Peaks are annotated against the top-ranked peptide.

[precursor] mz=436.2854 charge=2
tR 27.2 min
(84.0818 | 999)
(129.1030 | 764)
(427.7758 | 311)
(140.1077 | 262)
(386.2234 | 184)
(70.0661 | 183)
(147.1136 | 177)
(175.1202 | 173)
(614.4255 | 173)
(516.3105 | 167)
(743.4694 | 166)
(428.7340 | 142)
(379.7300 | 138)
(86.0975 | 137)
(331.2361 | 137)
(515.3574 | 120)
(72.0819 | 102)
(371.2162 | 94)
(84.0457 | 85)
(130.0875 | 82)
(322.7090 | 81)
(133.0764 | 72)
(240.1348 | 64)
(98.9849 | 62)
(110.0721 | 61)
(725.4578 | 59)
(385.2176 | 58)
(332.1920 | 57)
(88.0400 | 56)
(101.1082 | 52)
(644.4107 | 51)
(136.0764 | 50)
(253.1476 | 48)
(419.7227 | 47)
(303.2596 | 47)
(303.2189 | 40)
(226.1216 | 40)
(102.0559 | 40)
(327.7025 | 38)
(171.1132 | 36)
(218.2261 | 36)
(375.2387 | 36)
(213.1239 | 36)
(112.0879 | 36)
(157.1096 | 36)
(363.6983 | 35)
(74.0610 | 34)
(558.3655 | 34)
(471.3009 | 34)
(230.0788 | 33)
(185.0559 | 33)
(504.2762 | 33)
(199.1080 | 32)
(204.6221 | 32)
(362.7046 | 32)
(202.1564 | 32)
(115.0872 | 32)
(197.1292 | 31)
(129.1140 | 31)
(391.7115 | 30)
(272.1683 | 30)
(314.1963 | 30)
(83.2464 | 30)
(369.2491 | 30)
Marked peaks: 147.1136 y1 +K | 331.2361 y3 +LA | 614.4255 y6 +AVL | 743.4694 y7 +E | 725.4578 b7 | 129.1030 y1-H2O | 130.0875 y1-NH3 | 240.1348 b2-H2O | 101.1082 a1 | 427.7758 precursor-NH3^2 | 72.0819 V immonium | 84.0457 E-H2O immonium | 84.0818 K-NH3 immonium | 86.0975 L/I immonium | 102.0559 E immonium
Ranking:
- KEAVLLAK | 0.55
- something unlisted | 0.45
Precursor neutral mass: 870.556 Da

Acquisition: Taxon: Homo sapiens. The sample: strain: U2OS; material: cells (histone gel bands from total extract). Protein cleavage by trypsin. Instrument: Q Exactive HF; fragmentation: HCD.